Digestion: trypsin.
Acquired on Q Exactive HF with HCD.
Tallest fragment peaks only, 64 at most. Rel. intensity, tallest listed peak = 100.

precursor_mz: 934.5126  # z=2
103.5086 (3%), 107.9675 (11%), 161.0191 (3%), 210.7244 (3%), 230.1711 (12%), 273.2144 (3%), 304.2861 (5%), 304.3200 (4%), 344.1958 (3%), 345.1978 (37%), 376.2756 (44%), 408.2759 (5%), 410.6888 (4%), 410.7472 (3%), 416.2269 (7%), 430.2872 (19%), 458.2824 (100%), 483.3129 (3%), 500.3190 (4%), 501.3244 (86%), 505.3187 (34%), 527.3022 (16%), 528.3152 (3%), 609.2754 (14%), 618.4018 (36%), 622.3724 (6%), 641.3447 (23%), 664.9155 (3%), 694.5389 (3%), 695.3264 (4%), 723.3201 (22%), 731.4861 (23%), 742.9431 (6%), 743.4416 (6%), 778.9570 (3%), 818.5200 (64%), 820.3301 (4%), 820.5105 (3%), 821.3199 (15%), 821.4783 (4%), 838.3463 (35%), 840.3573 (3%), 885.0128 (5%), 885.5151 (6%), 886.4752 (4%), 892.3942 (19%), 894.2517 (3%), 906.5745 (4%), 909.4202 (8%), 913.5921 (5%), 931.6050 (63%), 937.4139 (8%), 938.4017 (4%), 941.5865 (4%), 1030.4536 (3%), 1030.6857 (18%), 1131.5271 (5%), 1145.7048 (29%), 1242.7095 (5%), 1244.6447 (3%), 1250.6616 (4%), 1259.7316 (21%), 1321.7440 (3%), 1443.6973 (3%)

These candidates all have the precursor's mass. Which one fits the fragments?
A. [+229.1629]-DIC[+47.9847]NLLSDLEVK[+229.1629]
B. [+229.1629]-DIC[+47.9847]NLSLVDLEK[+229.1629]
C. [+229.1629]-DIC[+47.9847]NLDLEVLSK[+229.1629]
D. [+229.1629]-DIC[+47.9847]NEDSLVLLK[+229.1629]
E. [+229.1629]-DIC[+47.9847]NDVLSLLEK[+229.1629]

Which one? E, [+229.1629]-DIC[+47.9847]NDVLSLLEK[+229.1629]. Matched fragment ions of the b and y series: 7 for A, 9 for B, 7 for C, 7 for D and 14 for E.

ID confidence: 90%
Peak annotations: 230.1711 (whole tag) | 345.1978 (b1) | 376.2756 (y1) | 430.2872 (a2) | 458.2824 (b2) | 505.3187 (y2) | 609.2754 (b3) | 618.4018 (y3) | 695.3264 (a4) | 723.3201 (b4) | 731.4861 (y4) | 818.5200 (y5) | 820.3301 (b5-H2O) | 821.3199 (b5-NH3) | 838.3463 (b5) | 909.4202 (a6) | 913.5921 (y6-H2O) | 931.6050 (y6) | 937.4139 (b6) | 1145.7048 (y8) | 1242.7095 (y9-NH3) | 1259.7316 (y9)